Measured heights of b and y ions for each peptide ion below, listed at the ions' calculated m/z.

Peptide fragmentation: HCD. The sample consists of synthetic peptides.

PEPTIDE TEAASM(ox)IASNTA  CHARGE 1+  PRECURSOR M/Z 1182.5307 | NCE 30
607.2392 / 1000 (b6), 720.3232 / 622 (b7), 791.3604 / 432 (b8), 302.1347 / 419 (b3), 373.1718 / 406 (b4),
460.2038 / 406 (b5), 576.2988 / 149 (y6), 878.3924 / 122 (b9), 1093.4830 / 108 (b11)

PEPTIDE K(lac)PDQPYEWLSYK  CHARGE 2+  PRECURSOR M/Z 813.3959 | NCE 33
1085.5303 / 1000 (y8), 397.2082 / 353 (y3), 541.2617 / 335 (b4), 413.2031 / 314 (b3), 1425.6685 / 267 (y11),
147.1128 / 265 (y1), 1328.6157 / 235 (y10), 696.3715 / 228 (y5), 310.1761 / 219 (y2), 298.1761 / 206 (b2),
510.2922 / 175 (y4), 930.4203 / 160 (b7), 713.3379 / 146 (y11²⁺), 825.4141 / 116 (y6), 988.4775 / 111 (y7),
1116.4996 / 107 (b8), 1213.5887 / 90 (y9), 801.3777 / 54 (b6), 1229.5837 / 38 (b9), 543.2687 / 29 (y8²⁺),
494.7424 / 23 (y7²⁺), 638.3144 / 19 (b5)

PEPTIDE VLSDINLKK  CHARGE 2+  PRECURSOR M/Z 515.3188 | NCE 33
817.4778 / 1000 (y7), 213.1598 / 350 (b2), 930.5618 / 200 (y8), 275.2078 / 170 (y2), 615.4188 / 170 (y5),
465.7846 / 140 (y8²⁺), 730.4457 / 120 (y6), 502.3347 / 110 (y4), 388.2918 / 80 (y3), 409.2425 / 80 (y7²⁺),
147.1128 / 70 (y1), 300.1918 / 20 (b3), 415.2187 / 20 (b4), 308.2130 / 10 (y5²⁺), 365.7265 / 10 (y6²⁺)

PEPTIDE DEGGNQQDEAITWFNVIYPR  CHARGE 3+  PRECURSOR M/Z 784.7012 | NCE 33
908.4988 / 1000 (y7), 761.4304 / 914 (y6), 435.2350 / 744 (y3), 548.3191 / 685 (y4), 1195.6259 / 580 (y9),
1094.5781 / 565 (y8), 272.1717 / 442 (y2), 647.3875 / 322 (y5), 175.1190 / 292 (y1), 1044.3865 / 290 (b10),
245.0768 / 195 (b2), 973.3494 / 119 (b9), 601.2213 / 111 (b6), 844.3068 / 92 (b8), 729.2798 / 91 (b7),
1157.4706 / 82 (b11), 1308.7100 / 65 (y10), 1258.5182 / 62 (b12), 473.1627 / 56 (b5), 302.0983 / 41 (b3),
359.1198 / 41 (b4)

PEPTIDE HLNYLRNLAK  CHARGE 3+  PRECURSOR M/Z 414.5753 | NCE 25
548.3065 / 1000 (b9²⁺), 512.7880 / 770 (b8²⁺), 147.1128 / 760 (y1), 552.8298 / 530 (y9²⁺), 456.2459 / 460 (b7²⁺),
496.2878 / 370 (y8²⁺), 251.1503 / 320 (b2), 528.2565 / 100 (b4), 218.1499 / 70 (y2), 365.1932 / 60 (b3),
399.2245 / 50 (b6²⁺), 439.2664 / 30 (y7²⁺), 601.3780 / 30 (y5), 357.7347 / 20 (y6²⁺), 445.2769 / 20 (y4),
714.4621 / 20 (y6), 877.5254 / 20 (y7), 301.1927 / 10 (y5²⁺), 331.2340 / 10 (y3), 641.3406 / 10 (b5),
911.4846 / 10 (b7), 991.5684 / 10 (y8)